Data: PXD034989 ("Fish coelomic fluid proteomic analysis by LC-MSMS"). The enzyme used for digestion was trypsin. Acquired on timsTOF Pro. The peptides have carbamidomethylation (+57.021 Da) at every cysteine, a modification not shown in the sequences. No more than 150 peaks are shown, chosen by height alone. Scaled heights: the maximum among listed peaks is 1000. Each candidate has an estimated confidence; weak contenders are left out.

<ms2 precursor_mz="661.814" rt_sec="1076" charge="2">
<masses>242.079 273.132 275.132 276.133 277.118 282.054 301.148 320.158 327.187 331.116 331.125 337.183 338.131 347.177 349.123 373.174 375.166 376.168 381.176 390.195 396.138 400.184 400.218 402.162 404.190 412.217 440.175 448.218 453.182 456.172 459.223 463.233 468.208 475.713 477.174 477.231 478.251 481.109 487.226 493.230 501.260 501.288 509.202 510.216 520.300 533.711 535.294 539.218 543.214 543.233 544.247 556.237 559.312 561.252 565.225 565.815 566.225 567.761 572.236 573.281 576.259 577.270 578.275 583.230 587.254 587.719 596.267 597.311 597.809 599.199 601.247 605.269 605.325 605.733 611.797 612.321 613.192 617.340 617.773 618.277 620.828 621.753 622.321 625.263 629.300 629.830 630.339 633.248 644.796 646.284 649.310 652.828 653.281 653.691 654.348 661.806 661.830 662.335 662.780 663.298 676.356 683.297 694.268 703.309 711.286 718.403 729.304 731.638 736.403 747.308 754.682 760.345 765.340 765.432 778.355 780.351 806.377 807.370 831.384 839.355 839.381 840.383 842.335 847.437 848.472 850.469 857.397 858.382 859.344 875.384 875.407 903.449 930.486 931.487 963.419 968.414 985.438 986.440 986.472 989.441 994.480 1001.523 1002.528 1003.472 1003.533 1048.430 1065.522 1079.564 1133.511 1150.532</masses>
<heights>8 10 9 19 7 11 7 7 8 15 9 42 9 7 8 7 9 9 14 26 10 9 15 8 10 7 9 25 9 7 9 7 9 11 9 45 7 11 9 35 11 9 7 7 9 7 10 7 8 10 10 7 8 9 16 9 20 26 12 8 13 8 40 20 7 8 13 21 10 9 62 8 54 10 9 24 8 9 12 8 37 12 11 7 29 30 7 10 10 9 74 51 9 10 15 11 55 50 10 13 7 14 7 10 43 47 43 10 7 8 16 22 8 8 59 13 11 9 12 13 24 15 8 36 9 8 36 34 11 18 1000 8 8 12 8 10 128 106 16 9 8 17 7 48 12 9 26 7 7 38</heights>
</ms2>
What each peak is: 390.195 y3 +DQK, 477.231 y4 +S, 578.275 y5 +T, 649.310 y6 +A, 778.355 y7 +E, 875.407 y8 +P, 1003.472 y9 +Q, 1150.532 y10 +F, 320.158 b3 +TAF, 448.218 b4 +Q, 373.174 y3-NH3, 459.223 y4-H2O, 561.252 y5-NH3, 760.345 y7-H2O, 857.397 y8-H2O, 858.382 y8-NH3, 493.230 y9-H2O²⁺, 1133.511 y10-NH3, 276.133 int. FQ, 331.125 int. SDQ, 601.247 int. PEATSD
Proposed peptide: TAFQPEATSDQK
Confidence: 99%
Close rivals: none
Bond coverage: 8 of 11
Stretches of unproven order: T1-A2, D10-K12